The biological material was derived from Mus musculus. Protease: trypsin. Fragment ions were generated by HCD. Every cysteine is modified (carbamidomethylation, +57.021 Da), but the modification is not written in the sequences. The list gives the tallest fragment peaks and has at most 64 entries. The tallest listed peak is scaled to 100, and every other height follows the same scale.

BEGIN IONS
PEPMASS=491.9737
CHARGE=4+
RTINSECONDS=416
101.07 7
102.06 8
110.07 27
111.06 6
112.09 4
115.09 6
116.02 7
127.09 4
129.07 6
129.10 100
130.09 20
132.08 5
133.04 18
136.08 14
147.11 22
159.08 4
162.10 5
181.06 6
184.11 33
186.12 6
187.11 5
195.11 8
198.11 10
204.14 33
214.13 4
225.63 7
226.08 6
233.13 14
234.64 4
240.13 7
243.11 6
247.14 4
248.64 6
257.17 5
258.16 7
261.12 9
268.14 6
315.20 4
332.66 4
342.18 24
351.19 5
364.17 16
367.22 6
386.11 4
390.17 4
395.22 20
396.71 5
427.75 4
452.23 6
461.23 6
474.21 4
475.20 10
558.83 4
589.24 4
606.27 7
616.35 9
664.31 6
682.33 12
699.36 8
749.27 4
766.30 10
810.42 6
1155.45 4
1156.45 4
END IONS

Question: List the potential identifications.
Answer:
1. RTHTGEKPYECNQCGK 0.99

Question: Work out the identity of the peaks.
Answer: 147.11: y1 | 204.14: y2 | 364.17: y3 | 606.27: y5 | 766.30: y6 | 1155.45: y9 | 258.16: b2 | 395.22: b3 | 198.11: b3^2+ | 248.64: b4^2+ | 682.33: b6 | 810.42: b7 | 129.10: y1-H2O | 130.09: y1-NH3 | 186.12: y2-H2O | 187.11: y2-NH3 | 474.21: y4-H2O | 475.20: y4-NH3 | 589.24: y5-NH3 | 749.27: y6-NH3 | 268.14: b5-H2O^2+ | 664.31: b6-H2O | 332.66: b6-H2O^2+ | 396.71: b7-H2O^2+ | 367.22: a3 | 159.08: internal-TG | 233.13: internal-PY-CO | 243.11: internal-NQ | 261.12: internal-PY | 390.17: internal-PYE | 101.07: imm. Q | 102.06: imm. E | 110.07: imm. H | 112.09: imm. R-NH3 | 133.04: imm. C(cam) | 136.08: imm. Y | 1156.45: y9 iso1

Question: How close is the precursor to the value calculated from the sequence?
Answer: The expected m/z is 491.9730, making the error +1.4 ppm.

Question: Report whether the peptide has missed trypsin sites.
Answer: Missed sites: 1, after R1.